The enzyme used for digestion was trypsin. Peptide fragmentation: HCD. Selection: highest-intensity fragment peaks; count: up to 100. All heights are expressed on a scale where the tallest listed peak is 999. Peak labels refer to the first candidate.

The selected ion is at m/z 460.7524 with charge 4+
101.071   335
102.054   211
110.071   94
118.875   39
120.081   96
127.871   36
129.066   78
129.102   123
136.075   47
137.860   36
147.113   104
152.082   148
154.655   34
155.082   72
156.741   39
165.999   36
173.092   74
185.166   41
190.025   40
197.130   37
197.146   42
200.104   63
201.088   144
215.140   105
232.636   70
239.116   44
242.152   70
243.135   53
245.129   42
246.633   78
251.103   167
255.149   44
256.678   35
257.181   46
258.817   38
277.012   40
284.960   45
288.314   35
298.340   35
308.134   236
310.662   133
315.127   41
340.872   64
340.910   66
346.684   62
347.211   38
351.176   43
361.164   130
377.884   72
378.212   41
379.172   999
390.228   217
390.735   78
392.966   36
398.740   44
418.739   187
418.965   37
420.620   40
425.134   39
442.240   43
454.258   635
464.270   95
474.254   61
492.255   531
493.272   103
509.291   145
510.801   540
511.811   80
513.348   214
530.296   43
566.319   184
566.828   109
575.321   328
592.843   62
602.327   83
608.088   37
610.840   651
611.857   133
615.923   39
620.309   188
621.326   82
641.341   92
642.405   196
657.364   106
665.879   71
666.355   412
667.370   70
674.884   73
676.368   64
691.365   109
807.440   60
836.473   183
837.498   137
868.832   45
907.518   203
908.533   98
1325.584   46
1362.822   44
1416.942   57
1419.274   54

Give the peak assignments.
m/z 101.071: imm(Q)
m/z 102.054: imm(E)
m/z 110.071: imm(H)
m/z 129.066: int AG
m/z 129.102: y1-H2O
m/z 147.113: y1
m/z 152.082: a1
m/z 173.092: int AE-CO
m/z 200.104: int QA
m/z 201.088: int AE
m/z 215.140: int EI-CO
m/z 242.152: int LQ
m/z 243.135: int EI
m/z 246.633: b4 2+
m/z 257.181: y4 2+
m/z 308.134: b2
m/z 310.662: b5 2+
m/z 340.872: y9 3+
m/z 351.176: a3
m/z 361.164: b3-H2O
m/z 379.172: b3
m/z 390.228: y6 2+
m/z 418.739: y7 2+
m/z 454.258: y8 2+
m/z 474.254: b4-H2O
m/z 492.255: b4
m/z 510.801: y9 2+
m/z 513.348: y4
m/z 566.319: y10-H2O 2+
m/z 575.321: y10 2+
m/z 602.327: y11-NH3 2+
m/z 610.840: y11 2+
m/z 620.309: b5
m/z 666.355: y12-NH3 2+
m/z 836.473: y7
m/z 907.518: y8

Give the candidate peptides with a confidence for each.
[+42.0106]-HQALQAEIAGHEPRIK
Probability correct: 99%

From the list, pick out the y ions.
y1, y4, y6, y7, y8, y9, y10 and y11.